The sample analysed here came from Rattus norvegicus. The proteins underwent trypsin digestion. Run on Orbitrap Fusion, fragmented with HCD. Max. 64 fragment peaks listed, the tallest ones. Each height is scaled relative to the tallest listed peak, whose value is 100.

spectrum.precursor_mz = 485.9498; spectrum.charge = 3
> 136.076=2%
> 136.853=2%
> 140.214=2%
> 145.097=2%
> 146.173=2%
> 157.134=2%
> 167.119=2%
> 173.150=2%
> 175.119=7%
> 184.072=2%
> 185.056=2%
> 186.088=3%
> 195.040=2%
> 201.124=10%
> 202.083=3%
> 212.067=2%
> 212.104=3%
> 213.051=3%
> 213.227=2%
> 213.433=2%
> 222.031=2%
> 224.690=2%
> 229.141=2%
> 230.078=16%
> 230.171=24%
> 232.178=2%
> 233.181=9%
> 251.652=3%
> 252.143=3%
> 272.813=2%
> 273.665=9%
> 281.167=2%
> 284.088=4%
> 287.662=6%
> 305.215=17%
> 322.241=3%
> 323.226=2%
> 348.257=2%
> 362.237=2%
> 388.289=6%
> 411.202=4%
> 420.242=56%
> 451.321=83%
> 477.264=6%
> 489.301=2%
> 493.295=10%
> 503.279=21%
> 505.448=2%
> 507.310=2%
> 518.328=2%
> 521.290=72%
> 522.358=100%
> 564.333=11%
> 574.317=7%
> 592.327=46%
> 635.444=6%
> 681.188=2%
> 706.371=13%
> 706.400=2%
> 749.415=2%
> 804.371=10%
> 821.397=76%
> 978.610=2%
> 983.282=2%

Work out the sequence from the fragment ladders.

Converting the precursor at m/z 485.9498 (3+) to neutral mass gives 1454.828 Da.

The y-ion series, read from the C-terminus, with a start of 19.018 (water plus a proton):
y1 451.321: +432.303 = K(+304.21)
y2 522.358: +71.037 = A
y3 635.444: +113.086 = L/I
Going from the last y ion to the whole peptide (MH+): 820.39 = residues not identified by this step

The b ladder begins at 1.007 (a proton) and is read from the N-terminus:
b1 420.242: +419.235 = D with the terminal +304.21
b2 521.290: +101.048 = T
b3 592.327: +71.037 = A
b4 706.371: +114.044 = N
b5 821.397: +115.026 = D
Remaining mass between the last b ion and MH+ - H2O: 616.43 = residues not identified by this step

Match = (tmtpro)-DTANDLAK(tmtpro), mass (calc.) = 1454.823 Da. The ladders do not distinguish L from I.

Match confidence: almost certain
Marked peaks:
| m/z | ion |
|---|---|
| 451.321 | y1 |
| 522.358 | y2 |
| 635.444 | y3 |
| 420.242 | b1 |
| 521.290 | b2 |
| 592.327 | b3 |
| 706.371 | b4 |
| 821.397 | b5 |
| 503.279 | b2-H2O |
| 574.317 | b3-H2O |
| 804.371 | b5-NH3 |
| 493.295 | a2 |
| 564.333 | a3 |
| 186.088 | int(AN) |
| 202.083 | int(ND-CO) |
| 230.078 | int(ND) |
| 305.215 | cleaved tag |